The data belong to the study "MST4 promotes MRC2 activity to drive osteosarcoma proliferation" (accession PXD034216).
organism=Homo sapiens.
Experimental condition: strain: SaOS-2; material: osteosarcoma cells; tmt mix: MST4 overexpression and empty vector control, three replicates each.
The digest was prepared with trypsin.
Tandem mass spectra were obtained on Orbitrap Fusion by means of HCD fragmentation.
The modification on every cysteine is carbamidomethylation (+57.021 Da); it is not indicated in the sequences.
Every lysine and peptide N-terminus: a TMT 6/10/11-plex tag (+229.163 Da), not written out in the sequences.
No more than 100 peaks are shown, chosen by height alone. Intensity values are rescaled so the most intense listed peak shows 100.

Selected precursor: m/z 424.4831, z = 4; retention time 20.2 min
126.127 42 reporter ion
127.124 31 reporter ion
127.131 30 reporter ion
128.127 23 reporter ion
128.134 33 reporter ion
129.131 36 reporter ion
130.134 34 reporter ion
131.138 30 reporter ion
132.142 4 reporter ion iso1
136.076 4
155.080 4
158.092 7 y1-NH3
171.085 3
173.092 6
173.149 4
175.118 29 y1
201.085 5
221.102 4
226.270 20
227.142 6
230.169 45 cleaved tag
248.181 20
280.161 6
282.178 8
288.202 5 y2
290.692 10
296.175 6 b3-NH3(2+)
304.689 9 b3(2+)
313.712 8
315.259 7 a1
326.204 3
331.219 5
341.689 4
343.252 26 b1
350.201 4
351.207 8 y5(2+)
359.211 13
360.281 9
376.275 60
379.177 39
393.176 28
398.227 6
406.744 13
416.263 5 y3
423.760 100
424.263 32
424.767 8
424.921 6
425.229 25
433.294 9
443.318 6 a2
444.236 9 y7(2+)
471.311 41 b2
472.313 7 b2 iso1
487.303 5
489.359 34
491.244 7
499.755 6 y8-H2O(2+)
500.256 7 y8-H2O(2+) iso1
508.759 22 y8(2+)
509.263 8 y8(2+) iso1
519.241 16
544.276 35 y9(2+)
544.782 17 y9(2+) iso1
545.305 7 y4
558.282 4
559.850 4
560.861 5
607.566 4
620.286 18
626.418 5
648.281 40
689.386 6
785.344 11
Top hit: LQHAEADREQLR
Match probability: 99%
Modifications: only the fixed ones
Elemental formula: C68[13C]4H120N23[15N]O23
Calculated mass: 1693.9063 Da
Mass error: -1.8 ppm
Matched intensity: 48%
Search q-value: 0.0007
From protein: Ski oncogene (SKI, P12755)
Position in protein: 674-685
Order not fixed by the main ion series: A6-D7